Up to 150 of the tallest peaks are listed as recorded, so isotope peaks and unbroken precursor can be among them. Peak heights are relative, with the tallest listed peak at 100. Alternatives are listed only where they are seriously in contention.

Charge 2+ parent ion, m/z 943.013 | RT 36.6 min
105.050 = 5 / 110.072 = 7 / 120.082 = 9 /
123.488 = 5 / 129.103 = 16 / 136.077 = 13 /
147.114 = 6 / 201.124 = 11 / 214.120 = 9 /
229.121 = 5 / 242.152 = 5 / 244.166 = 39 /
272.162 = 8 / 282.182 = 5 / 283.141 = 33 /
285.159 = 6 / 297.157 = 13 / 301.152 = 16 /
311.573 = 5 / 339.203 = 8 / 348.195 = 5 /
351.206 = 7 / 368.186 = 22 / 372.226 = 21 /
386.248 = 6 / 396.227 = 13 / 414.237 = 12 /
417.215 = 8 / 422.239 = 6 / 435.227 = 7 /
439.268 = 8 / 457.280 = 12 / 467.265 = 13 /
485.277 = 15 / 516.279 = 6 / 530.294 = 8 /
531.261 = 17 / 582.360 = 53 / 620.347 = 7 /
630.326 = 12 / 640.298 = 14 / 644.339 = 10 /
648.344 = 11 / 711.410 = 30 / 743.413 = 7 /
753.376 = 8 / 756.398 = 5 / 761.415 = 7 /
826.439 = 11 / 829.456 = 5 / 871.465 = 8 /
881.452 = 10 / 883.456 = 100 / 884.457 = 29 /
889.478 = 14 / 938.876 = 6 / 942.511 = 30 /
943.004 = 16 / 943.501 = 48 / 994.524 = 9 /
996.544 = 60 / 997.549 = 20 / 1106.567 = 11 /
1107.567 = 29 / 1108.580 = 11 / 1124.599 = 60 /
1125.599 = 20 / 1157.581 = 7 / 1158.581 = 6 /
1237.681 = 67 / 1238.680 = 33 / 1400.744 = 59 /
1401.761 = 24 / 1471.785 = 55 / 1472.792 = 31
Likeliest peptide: GGVSIAYLQIGDEPIGAPK
Confidence: confident, 99%
Modified residues: none
Elemental formula: C85H137N21O27
Explained intensity: 74%
Cleavages seen: 14 of 18
Annotated peaks: y1 +K at 147.11; y2 +P at 244.17; y4 +GA at 372.23; y6 +PI at 582.36; y7 +E at 711.41; y8 +D at 826.44; y9 +G at 883.46; y10 +I at 996.54; y11 +Q at 1124.60; y12 +L at 1237.68; y13 +Y at 1400.74; y14 +A at 1471.79; b3 +GGV at 214.12; b4 +S at 301.15; b5 +I at 414.24; b6 +A at 485.28; b7 +Y at 648.34; b8 +L at 761.42; b9 +Q at 889.48; y1-H2O at 129.10; y11-NH3 at 1107.57; b4-H2O at 283.14; b5-H2O at 396.23; b6-H2O at 467.27; b7-H2O at 630.33; b8-H2O at 743.41; b9-H2O at 871.47; b12-NH3 at 1157.58; a6 at 457.28; a7 at 620.35; int SI at 201.12; int LQ at 242.15; int SIA at 272.16; int PIGA at 339.20; int IAY at 348.20; int SIAY at 435.23; Y immonium at 136.08; y9+i at 884.46; y10+i at 997.55; y11-NH3+i at 1108.58; y11+i at 1125.60; b12-NH3+i at 1158.58; y12+i at 1238.68; y14+i at 1472.79

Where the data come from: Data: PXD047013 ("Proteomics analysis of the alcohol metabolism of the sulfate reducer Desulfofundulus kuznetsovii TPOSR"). The sample was sourced from Desulfofundulus sp. TPOSR. The sample: strain: TPOSR (DSM 110707); genome: GCF_011393055.1; material: cells; treatment: lactate (20 mM) as electron donor; time: mid-exponential phase. Protease: trypsin. Spectra from Orbitrap Exploris 480, fragmentation method HCD.